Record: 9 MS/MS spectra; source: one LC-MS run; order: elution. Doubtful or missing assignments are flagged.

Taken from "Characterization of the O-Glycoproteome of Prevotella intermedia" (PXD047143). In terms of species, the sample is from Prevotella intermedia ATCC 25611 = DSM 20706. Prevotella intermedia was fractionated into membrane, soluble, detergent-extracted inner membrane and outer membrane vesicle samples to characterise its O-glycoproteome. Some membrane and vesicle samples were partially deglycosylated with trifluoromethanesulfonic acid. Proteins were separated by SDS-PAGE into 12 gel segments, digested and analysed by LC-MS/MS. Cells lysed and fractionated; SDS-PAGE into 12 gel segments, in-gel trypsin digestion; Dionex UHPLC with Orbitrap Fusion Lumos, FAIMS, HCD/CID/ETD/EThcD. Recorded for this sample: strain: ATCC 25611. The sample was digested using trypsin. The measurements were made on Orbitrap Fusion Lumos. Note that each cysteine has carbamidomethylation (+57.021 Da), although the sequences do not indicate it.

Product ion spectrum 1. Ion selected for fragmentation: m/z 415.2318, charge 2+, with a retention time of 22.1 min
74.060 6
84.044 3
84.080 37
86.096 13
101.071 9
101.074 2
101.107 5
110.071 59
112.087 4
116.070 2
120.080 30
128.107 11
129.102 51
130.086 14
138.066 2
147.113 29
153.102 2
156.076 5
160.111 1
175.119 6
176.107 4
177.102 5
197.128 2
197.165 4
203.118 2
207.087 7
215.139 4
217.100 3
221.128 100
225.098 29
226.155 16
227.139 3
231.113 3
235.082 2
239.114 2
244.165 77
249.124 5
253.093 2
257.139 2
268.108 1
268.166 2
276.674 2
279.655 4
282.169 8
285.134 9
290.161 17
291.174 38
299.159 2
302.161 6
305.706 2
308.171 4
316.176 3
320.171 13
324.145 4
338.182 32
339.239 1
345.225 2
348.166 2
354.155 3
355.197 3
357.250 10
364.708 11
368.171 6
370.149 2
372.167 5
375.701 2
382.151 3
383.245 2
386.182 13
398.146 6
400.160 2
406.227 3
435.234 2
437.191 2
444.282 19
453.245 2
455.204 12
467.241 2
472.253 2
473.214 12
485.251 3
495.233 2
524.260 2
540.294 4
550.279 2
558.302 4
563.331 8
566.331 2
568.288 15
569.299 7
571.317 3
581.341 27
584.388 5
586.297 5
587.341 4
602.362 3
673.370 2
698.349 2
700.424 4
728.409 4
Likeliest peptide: TFHSLPK, very high, 99%
Error: -0.4 ppm
Peak labels: 221.128 -> a2+ | 244.165 -> y2+ | 110.071 -> immonium H | 129.102 -> y1-H2O+ | 291.174 -> y5++ | 84.080 -> immonium K-NH3 | 338.182 -> internal-HSL | 120.080 -> immonium F | 225.098 -> internal-HS | 147.113 -> y1+ | 581.341 -> y5+ | 444.282 -> y4+ | 226.155 -> y2-H2O+ | 568.288 -> b5-H2O+ | 130.086 -> y1-NH3+ | 386.182 -> b3+ | 86.096 -> immonium L/I | 320.171 -> internal-HSL-H2O | 455.204 -> b4-H2O+ | 473.214 -> b4+ | 364.708 -> y6++ | 357.250 -> y3+ | 285.134 -> internal-FH | 282.169 -> y5-H2O++ | 563.331 -> y5-H2O+ | 207.087 -> internal-HS-H2O | 74.060 -> a1+ | 368.171 -> b3-H2O+ | 249.124 -> b2+ | 586.297 -> b5+ | 101.107 -> immonium K | 372.167 -> internal-FHS | 558.302 -> a5+ | 728.409 -> y6+ | 354.155 -> internal-FHS-H2O | 485.251 -> internal-FHSL | 227.139 -> y2-NH3+ | 406.227 -> prec-H2O++ | 231.113 -> b2-H2O+ | 435.234 -> internal-HSLP | 257.139 -> internal-FH-CO | 339.239 -> y3-H2O+

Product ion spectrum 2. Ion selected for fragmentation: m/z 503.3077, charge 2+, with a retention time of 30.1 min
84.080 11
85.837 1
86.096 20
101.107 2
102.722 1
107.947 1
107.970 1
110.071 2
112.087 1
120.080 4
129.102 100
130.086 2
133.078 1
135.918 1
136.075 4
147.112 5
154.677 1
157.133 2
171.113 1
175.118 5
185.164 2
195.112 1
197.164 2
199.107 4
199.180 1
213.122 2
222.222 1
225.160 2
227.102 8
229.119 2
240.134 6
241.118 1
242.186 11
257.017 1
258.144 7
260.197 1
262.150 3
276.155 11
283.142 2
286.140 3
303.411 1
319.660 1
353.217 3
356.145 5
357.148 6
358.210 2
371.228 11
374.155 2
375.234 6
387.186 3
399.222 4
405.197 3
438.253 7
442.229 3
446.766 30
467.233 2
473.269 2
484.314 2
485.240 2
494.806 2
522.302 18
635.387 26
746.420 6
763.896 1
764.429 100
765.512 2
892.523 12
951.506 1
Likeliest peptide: IKELFISR, very high, 99%
Error: -1.0 ppm
Peak labels: 764.429 -> y6+ | 446.766 -> y7++ | 635.387 -> y5+ | 86.096 -> immonium L/I | 522.302 -> y4+ | 892.523 -> y7+ | 371.228 -> b3+ | 242.186 -> b2+ | 84.080 -> immonium K-NH3 | 258.144 -> internal-KE | 438.253 -> y7-NH3++ | 746.420 -> y6-H2O+ | 240.134 -> internal-KE-H2O | 375.234 -> y3+ | 175.118 -> y1+ | 120.080 -> immonium F | 262.150 -> y2+ | 353.217 -> b3-H2O+ | 484.314 -> b4+ | 358.210 -> y3-NH3+ | 225.160 -> b2-NH3+ | 101.107 -> immonium K | 112.087 -> immonium R-NH3

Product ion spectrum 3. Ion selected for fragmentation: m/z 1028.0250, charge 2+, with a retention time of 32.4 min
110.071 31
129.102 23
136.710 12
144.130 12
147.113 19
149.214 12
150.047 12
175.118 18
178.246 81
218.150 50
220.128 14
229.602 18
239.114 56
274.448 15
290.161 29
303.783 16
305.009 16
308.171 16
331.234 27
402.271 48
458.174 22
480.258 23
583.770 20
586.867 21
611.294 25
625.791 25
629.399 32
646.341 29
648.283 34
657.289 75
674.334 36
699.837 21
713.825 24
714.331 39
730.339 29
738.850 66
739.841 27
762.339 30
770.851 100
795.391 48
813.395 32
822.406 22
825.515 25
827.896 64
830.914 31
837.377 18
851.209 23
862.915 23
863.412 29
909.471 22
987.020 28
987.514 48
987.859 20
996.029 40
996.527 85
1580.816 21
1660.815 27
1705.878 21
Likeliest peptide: HTLQGHGSSFNM[Oxidation]INIALAK, very high, 99%
Error: -0.6 ppm
Peak labels: 770.851 -> b14++ | 996.527 -> prec-CH4SO++ iso1 | 657.289 -> b12++ | 239.114 -> b2+ | 218.150 -> y2+ | 402.271 -> y4+ | 996.029 -> prec-CH4SO++ | 714.331 -> b7-NH3+ | 674.334 -> b6+ | 648.283 -> b12-H2O++ | 629.399 -> y6+ | 110.071 -> immonium H | 762.339 -> b14-NH3++ | 646.341 -> a6+ | 863.412 -> b16++ iso1 | 331.234 -> y3+ | 1660.815 -> b16-CH4SO+ | 825.515 -> y8-CH4SO+ | 713.825 -> b13++ | 862.915 -> b16++ | 480.258 -> b4+ | 129.102 -> y1-H2O+ | 583.770 -> b11++ | 147.113 -> y1+

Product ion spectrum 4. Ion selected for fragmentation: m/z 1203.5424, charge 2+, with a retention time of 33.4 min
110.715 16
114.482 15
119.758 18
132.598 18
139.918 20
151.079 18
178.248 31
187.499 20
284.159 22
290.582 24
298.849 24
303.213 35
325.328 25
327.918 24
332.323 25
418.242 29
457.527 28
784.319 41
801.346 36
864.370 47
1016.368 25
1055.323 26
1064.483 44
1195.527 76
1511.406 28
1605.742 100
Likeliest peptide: AANSGNTNAPDVVMTVTDDDDRK, high, 90%
Error: -2.6 ppm
Peak labels: 1605.742 -> y14+ | 1195.527 -> y10+ | 864.370 -> y7+ | 1064.483 -> y9+ | 784.319 -> b9-NH3+ | 801.346 -> b9+ | 303.213 -> y2+ | 418.242 -> y3+

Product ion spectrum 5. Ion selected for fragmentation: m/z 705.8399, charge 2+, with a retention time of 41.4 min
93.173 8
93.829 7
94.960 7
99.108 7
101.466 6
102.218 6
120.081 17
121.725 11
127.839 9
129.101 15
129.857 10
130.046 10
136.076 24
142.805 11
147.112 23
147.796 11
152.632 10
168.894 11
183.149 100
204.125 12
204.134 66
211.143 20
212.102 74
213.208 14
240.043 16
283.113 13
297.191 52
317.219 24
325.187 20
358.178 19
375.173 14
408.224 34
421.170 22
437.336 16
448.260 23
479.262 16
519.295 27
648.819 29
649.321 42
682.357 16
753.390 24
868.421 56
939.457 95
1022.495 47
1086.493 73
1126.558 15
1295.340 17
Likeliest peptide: GGPIM[Oxidation]ADAYAMLGK, very high, 99%
Error: -2.2 ppm
Peak labels: 183.149 -> internal-PI-CO | 939.457 -> y9+ | 212.102 -> b3+ | 1086.493 -> y10+ | 204.134 -> y2+ | 868.421 -> y8+ | 297.191 -> a4+ | 1022.495 -> y10-CH4SO+ | 649.321 -> y12++ iso1 | 408.224 -> b5-CH4SO+ | 648.819 -> y12++ | 519.295 -> y5+ | 753.390 -> y7+ | 136.076 -> immonium Y | 317.219 -> y3+ | 448.260 -> y4+ | 147.112 -> y1+ | 421.170 -> internal-ADAY | 211.143 -> internal-PI | 325.187 -> b4+ | 358.178 -> internal-PIM[Oxidation] | 479.262 -> b6-CH4SO+ | 682.357 -> y6+ | 129.101 -> y1-H2O+

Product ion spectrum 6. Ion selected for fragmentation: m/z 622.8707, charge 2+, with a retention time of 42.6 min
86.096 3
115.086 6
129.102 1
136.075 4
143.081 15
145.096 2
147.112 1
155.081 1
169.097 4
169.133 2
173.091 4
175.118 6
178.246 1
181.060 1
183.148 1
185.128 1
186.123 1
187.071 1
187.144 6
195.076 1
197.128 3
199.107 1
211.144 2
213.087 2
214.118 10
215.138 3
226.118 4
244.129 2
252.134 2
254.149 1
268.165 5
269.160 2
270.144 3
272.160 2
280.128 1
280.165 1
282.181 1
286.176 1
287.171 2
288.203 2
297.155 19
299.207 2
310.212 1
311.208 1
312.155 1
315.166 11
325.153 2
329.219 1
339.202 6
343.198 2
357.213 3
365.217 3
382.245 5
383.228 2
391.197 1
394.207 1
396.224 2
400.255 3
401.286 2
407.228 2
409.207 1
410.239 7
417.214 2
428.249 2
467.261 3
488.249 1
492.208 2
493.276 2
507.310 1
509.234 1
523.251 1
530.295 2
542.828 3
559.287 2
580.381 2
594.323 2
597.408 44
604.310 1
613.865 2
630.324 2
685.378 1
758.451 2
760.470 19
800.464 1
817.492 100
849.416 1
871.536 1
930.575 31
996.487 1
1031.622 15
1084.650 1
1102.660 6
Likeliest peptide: AAATLGYPVIIR, very high, 99%
Error: -1.6 ppm
Peak labels: 817.492 -> y7+ | 597.408 -> y5+ | 930.575 -> y8+ | 297.155 -> b4-H2O+ | 760.470 -> y6+ | 1031.622 -> y9+ | 143.081 -> b2+ | 315.166 -> b4+ | 214.118 -> b3+ | 410.239 -> b5-H2O+ | 115.086 -> a2+ | 1102.660 -> y10+ | 187.144 -> internal-TL-CO | 175.118 -> y1+ | 268.165 -> internal-ATL-H2O | 173.091 -> internal-AT | 226.118 -> internal-AAT-H2O | 136.075 -> immonium Y | 197.128 -> internal-PV | 86.096 -> immonium L/I | 400.255 -> a5+ | 215.138 -> internal-TL | 542.828 -> y10-H2O++ | 467.261 -> b6-H2O+ | 357.213 -> internal-AATL | 244.129 -> internal-AAT | 169.133 -> internal-PV-CO | 580.381 -> y5-NH3+ | 287.171 -> a4+ | 288.203 -> y2+ | 272.160 -> internal-TLG | 145.096 -> internal-AT-CO | 417.214 -> internal-GYPV | 428.249 -> b5+ | 630.324 -> b7-H2O+ | 343.198 -> internal-ATLG | 401.286 -> y3+ | 613.865 -> prec-H2O++ | 155.081 -> internal-AT-H2O | 310.212 -> internal-PVI | 286.176 -> internal-ATL | 254.149 -> internal-TLG-H2O | 1084.650 -> y10-H2O+ | 507.310 -> y9-H2O++ | 186.123 -> a3+ | 800.464 -> y7-NH3+

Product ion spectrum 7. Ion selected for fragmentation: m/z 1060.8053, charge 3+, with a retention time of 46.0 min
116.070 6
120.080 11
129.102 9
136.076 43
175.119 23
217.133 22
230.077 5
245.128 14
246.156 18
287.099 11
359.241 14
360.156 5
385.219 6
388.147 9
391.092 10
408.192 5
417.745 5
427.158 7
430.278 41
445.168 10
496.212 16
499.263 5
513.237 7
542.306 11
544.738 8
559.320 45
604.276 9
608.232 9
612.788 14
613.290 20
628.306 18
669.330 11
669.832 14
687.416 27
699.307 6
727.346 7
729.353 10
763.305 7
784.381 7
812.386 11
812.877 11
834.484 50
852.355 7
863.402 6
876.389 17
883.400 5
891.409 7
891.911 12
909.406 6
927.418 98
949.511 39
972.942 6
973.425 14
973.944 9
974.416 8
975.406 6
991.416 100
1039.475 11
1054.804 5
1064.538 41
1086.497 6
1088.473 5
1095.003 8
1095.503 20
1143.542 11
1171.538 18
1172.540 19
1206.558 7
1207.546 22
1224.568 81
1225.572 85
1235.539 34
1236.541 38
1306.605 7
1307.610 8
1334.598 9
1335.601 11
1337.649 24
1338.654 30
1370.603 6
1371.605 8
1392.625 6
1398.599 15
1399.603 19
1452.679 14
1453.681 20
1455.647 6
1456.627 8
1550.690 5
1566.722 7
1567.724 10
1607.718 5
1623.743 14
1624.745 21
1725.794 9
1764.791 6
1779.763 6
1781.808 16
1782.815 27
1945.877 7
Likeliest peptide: IDRNETM[Oxidation]DPFYGTGNDICDDFKEALAR isolated at M+1, moderate, 75%; IDRNETM[Oxidation]DPFYGTGDDICDDFKEALAR, very low, 10%
Another sequence also explains some of the peaks.
Peak labels (first sequence): 991.416 -> b8+ | 927.418 -> b8-CH4SO+ | 1225.572 -> y10+ iso1 | 1224.568 -> y10+ | 834.484 -> y7+ | 559.320 -> y5+ | 136.076 -> immonium Y | 430.278 -> y4+ | 1064.538 -> y9+ | 949.511 -> y8+ | 1236.541 -> b10+ iso1 | 1235.539 -> b10+ | 1338.654 -> y11+ iso1 | 687.416 -> y6+ | 1782.815 -> y16+ iso1 | 1337.649 -> y11+ | 175.119 -> y1+ | 1207.546 -> y10-NH3+ | 217.133 -> internal-PF-CO | 1624.745 -> y14+ iso1 | 1095.503 -> y19++ iso1 | 1453.681 -> y12+ iso1 | 613.290 -> y10++ iso1 | 1399.603 -> b11+ iso1 | 1172.540 -> b10-CH4SO+ iso1 | 1171.538 -> b10-CH4SO+ | 246.156 -> y2+ | 628.306 -> b5+ | 876.389 -> b7+ | 1781.808 -> y16+ | 496.212 -> b8++ | 1398.599 -> b11+ | 245.128 -> internal-PF | 1623.743 -> y14+ | 669.832 -> y11++ iso1 | 1452.679 -> y12+ | 359.241 -> y3+ | 612.788 -> y10++ | 891.911 -> y16++ iso1 | 812.386 -> b7-CH4SO+ | 669.330 -> y11++ | 1335.601 -> b11-CH4SO+ iso1 | 287.099 -> internal-GND | 120.080 -> immonium F | 391.092 -> internal-CDD | 1567.724 -> y13+ iso1 | 729.353 -> b6+ | 388.147 -> internal-TGND | 1334.598 -> b11-CH4SO+ | 604.276 -> y10-NH3++ | 544.738 -> b9++ | 1095.003 -> y19++ | 1371.605 -> a11+ iso1 | 891.409 -> y16++ | 1566.722 -> y13+ | 1206.558 -> y10-H2O+ | 1086.497 -> y19-NH3++ | 1370.603 -> a11+ | 972.942 -> y17++ | 1764.791 -> y16-NH3+ | 385.219 -> b3+ | 408.192 -> internal-PFY | 499.263 -> b4+ | 417.745 -> y7++ | 360.156 -> internal-DPF | 230.077 -> internal-ND | 1088.473 -> b9+ | 1054.804 -> prec-NH3+++

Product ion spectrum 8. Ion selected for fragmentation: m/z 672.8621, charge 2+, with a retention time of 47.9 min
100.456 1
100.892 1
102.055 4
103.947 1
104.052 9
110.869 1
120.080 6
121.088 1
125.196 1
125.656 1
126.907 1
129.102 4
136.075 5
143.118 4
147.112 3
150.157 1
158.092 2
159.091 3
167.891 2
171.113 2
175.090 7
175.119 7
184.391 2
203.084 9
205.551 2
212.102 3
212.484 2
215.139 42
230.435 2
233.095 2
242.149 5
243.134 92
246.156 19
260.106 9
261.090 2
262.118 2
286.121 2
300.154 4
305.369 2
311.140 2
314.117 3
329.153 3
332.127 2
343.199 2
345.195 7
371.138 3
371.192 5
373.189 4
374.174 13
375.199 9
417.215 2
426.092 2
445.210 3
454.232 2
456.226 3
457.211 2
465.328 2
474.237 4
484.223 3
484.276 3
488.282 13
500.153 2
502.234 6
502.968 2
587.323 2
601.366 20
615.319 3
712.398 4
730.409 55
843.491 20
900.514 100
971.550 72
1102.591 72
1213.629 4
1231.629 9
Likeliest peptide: LEMAGIEIIEAR, very high, 99%
Error: -1.7 ppm
Peak labels: 900.514 -> y8+ | 243.134 -> b2+ | 1102.591 -> y10+ | 971.550 -> y9+ | 730.409 -> y6+ | 215.139 -> a2+ | 843.491 -> y7+ | 601.366 -> y5+ | 246.156 -> y2+ | 374.174 -> b3+ | 488.282 -> y4+ | 104.052 -> immonium M | 1231.629 -> y11+ | 203.084 -> internal-MA | 375.199 -> y3+ | 260.106 -> internal-MAG | 175.119 -> y1+ | 175.090 -> internal-MA-CO | 502.234 -> b5+ | 371.192 -> internal-AGIE | 242.149 -> internal-AGI | 300.154 -> internal-GIE | 143.118 -> internal-GI-CO | 712.398 -> y6-H2O+ | 102.055 -> immonium E | 1213.629 -> y11-H2O+ | 474.237 -> a5+ | 373.189 -> internal-MAGI | 314.117 -> internal-EMA-H2O | 445.210 -> b4+ | 615.319 -> b6+ | 484.223 -> b5-H2O+ | 587.323 -> a6+ | 332.127 -> internal-EMA | 417.215 -> a4+ | 261.090 -> internal-EM | 233.095 -> internal-EM-CO | 171.113 -> internal-GI | 158.092 -> y1-NH3+

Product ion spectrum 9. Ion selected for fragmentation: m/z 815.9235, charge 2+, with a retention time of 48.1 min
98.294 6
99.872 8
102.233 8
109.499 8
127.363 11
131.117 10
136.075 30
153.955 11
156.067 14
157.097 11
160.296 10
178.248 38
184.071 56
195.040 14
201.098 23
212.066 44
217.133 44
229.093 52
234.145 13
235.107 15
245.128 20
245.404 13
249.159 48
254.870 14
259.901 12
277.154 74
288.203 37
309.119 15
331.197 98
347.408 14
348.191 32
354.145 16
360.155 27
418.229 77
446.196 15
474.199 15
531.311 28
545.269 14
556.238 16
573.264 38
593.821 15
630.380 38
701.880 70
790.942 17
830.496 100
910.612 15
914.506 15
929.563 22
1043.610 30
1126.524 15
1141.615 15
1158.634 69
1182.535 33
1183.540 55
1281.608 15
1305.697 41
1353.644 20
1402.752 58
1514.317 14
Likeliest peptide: NNPFDNVSIVLSPSK, very high, 99%
Error: -2.3 ppm
Peak labels: 830.496 -> y8+ | 331.197 -> y3+ | 418.229 -> y4+ | 701.880 -> y13++ | 1158.634 -> y11+ | 1402.752 -> y13+ | 229.093 -> b2+ | 217.133 -> internal-PF-CO | 212.066 -> b2-NH3+ | 1305.697 -> y12+ | 630.380 -> y6+ | 573.264 -> internal-PFDNV | 1043.610 -> y10+ | 531.311 -> y5+ | 360.155 -> internal-PFD | 201.098 -> a2+ | 929.563 -> y9+ | 245.128 -> internal-PF | 474.199 -> internal-NPFD | 1141.615 -> y11-NH3+ | 309.119 -> b3-NH3+ | 234.145 -> y2+